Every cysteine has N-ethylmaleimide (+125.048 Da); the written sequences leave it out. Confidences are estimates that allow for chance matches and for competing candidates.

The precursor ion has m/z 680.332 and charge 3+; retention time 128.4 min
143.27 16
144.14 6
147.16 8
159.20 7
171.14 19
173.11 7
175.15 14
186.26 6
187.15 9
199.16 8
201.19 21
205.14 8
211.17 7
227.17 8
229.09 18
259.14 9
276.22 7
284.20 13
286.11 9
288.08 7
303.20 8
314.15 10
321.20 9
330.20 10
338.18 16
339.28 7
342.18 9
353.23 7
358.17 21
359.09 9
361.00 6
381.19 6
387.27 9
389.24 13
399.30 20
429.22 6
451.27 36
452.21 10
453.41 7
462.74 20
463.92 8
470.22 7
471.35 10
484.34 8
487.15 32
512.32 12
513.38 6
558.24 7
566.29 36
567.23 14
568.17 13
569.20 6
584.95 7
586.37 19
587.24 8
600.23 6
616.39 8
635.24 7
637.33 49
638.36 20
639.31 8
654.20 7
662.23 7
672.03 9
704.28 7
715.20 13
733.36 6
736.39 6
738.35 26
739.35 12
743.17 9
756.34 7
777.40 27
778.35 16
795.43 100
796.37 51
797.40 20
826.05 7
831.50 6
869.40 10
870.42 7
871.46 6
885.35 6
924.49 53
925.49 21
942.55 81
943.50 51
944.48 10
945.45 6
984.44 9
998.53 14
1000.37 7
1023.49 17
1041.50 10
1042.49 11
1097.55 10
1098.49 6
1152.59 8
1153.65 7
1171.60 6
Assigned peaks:
y1: 175.15
y2: 338.18
y3: 451.27
y4: 566.29
y5: 637.33
y6: 738.35
y7: 795.43
y8: 942.55
y9: 1041.50
b2: 171.14
b3: 284.20
b4: 399.30
b5: 512.32
b7: 869.40
b8: 998.53
b9: 1097.55
y2-17: 321.20
y7-18: 777.40
y9-18: 1023.49
y10-18: 1152.59
b4-18: 381.19
a5: 484.34
y3 M+1: 452.21
y4 M+1: 567.23
y5 M+1: 638.36
y6 M+1: 739.35
y7 M+1: 796.37
b7 M+1: 870.42
y8 M+1: 943.50
b9 M+1: 1098.49
y10-18 M+1: 1153.65
Peptide: GLLDLCEEVFGTADLYR, probability 0.99
Modifications: only the fixed ones
Molecular formula: C91H139N21O30S
Matched intensity: 50%
Cleavages seen: 14 of 16
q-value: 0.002
Source protein: DnaJ homolog subfamily C member 9 (DNAJC9, Q8WXX5)
Position in protein: 2-18

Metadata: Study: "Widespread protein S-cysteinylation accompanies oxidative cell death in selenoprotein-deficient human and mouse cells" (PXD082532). Organisms in this study: Homo sapiens and Mus musculus. The sample: extract: in-gel tryptic digest. Protease: trypsin. Spectra were recorded on Orbitrap Fusion Lumos using HCD fragmentation. Fragments were measured at unit resolution, so match them within 0.5 m/z.